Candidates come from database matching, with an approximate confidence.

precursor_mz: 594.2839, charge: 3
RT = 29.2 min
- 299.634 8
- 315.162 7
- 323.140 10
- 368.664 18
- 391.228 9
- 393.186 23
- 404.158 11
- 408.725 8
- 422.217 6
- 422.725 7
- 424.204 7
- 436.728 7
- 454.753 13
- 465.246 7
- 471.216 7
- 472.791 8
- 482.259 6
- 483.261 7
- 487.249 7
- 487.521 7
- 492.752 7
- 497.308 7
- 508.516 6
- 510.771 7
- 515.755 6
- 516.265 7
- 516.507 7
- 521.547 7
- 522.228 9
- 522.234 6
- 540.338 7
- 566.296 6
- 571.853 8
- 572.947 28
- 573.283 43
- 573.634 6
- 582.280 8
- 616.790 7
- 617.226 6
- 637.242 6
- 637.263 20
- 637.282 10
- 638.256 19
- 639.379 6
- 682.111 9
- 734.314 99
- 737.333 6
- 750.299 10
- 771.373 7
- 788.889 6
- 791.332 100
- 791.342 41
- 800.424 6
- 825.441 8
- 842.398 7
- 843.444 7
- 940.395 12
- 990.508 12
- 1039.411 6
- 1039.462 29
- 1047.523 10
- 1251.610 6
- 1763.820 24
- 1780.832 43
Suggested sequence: M(ox)GAQKPLTFGPDEMSR (99%)
Modified residues: oxidation on M1 | Elemental formula: C75H121N21O25S2 | Calculated mass: 1779.8284 Da | Precursor mass error: +0.8 ppm | Taxon: Caulobacter vibrioides | Observed mass: 1779.830 Da | Residues whose order the peaks leave open: M1-G2, A3-Q4, K5-P6, M14-R16
Ions assigned:
- 299.634 8 unassigned
- 315.162 7 b6(2+)
- 323.140 10 unassigned
- 368.664 18 unassigned
- 391.228 9 unassigned
- 393.186 23 y3
- 404.158 11 b4
- 408.725 8 unassigned
- 422.217 6 b8(2+)
- 422.725 7 unassigned
- 424.204 7 unassigned
- 436.728 7 unassigned
- 454.753 13 unassigned
- 465.246 7 unassigned
- 471.216 7 unassigned
- 472.791 8 unassigned
- 482.259 6 unassigned
- 483.261 7 unassigned
- 487.249 7 b9-NH3(2+)
- 487.521 7 unassigned
- 492.752 7 unassigned
- 497.308 7 unassigned
- 508.516 6 unassigned
- 510.771 7 unassigned
- 515.755 6 b10-NH3(2+)
- 516.265 7 unassigned
- 516.507 7 unassigned
- 521.547 7 unassigned
- 522.228 9 unassigned
- 522.234 6 y4
- 540.338 7 unassigned
- 566.296 6 unassigned
- 571.853 8 unassigned
- 572.947 28 precursor-CH4SO(3+)
- 573.283 43 precursor-CH4SO(3+) iso1
- 573.634 6 unassigned
- 582.280 8 unassigned
- 616.790 7 y11-NH3(2+)
- 617.226 6 unassigned
- 637.242 6 unassigned
- 637.263 20 y5
- 637.282 10 unassigned
- 638.256 19 unassigned
- 639.379 6 unassigned
- 682.111 9 unassigned
- 734.314 99 y6
- 737.333 6 unassigned
- 750.299 10 unassigned
- 771.373 7 unassigned
- 788.889 6 y14(2+)
- 791.332 100 y7
- 791.342 41 unassigned
- 800.424 6 unassigned
- 825.441 8 b8-H2O
- 842.398 7 unassigned
- 843.444 7 b8
- 940.395 12 unassigned
- 990.508 12 b9
- 1039.411 6 unassigned
- 1039.462 29 y9
- 1047.523 10 b10
- 1251.610 6 unassigned
- 1763.820 24 unassigned
- 1780.832 43 precursor

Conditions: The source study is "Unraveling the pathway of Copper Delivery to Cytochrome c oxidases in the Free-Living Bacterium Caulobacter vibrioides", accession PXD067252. The sample analysed here came from Caulobacter vibrioides NA1000. The protease here was trypsin. Which instrument? timsTOF Pro.